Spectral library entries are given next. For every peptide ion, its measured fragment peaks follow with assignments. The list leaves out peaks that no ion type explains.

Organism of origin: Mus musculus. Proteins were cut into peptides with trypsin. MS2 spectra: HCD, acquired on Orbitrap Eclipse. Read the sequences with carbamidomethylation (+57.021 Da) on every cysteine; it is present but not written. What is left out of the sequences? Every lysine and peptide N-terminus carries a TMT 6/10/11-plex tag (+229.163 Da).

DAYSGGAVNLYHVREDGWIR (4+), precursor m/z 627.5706
110.071	35	immonium H
136.076	54	immonium Y
159.092	8	immonium W
175.119	46	y(1)
200.139	19	int. NL-CO
214.119	12	int. VN
228.134	9	int. NL
230.170	29	whole tag
271.177	9	y(2)-NH3
301.130	11	int. YH
345.197	38	b(1)
388.239	26	a(2)
393.234	9	int. HVR
416.234	82	b(2)
515.775	9	y(8)++
531.304	61	y(4)
551.302	20	a(3)
575.792	7	y(9)-NH3++
576.292	8	y(9)-NH3++ isotope
579.297	56	b(3)
584.304	19	y(9)++
646.330	9	y(5)
648.319	13	b(4)-H2O
665.836	27	y(10)++
666.333	40	b(4)
722.377	20	y(11)++
723.351	21	b(5)
752.377	14	a(6)
770.886	14	y(12)-NH3++
775.372	8	y(6)
779.398	51	y(12)++
779.900	57	b(13)-H2O++
780.372	100	b(6)
823.414	31	a(7)
828.933	15	y(13)++
829.434	22	y(13)++ isotope
851.408	62	b(7)
913.457	7	y(7)-H2O
914.447	13	y(7)-NH3
1013.516	15	y(8)-NH3
1150.573	12	y(9)-NH3
How sure: 99%

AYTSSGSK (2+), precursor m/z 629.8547
136.076	5	immonium Y
230.170	100	whole tag
273.212	22	a(1)
301.207	33	b(1)
376.275	15	y(1)
436.275	9	a(2)
463.307	5	y(2)
464.270	16	b(2)
520.328	7	y(3)
537.323	4	a(3)
565.318	9	b(3)
607.360	9	y(4)
620.851	1	precursor-H2O++
624.354	3	a(4)
634.341	2	b(4)-H2O
652.349	6	b(4)
676.384	1	y(5)-H2O
694.392	11	y(5)
711.386	3	a(5)
721.370	2	b(5)-H2O
739.382	4	b(5)
795.439	7	y(6)
796.402	3	b(6)
855.439	2	a(7)
883.434	2	b(7)
958.502	7	y(7)
How sure: 99%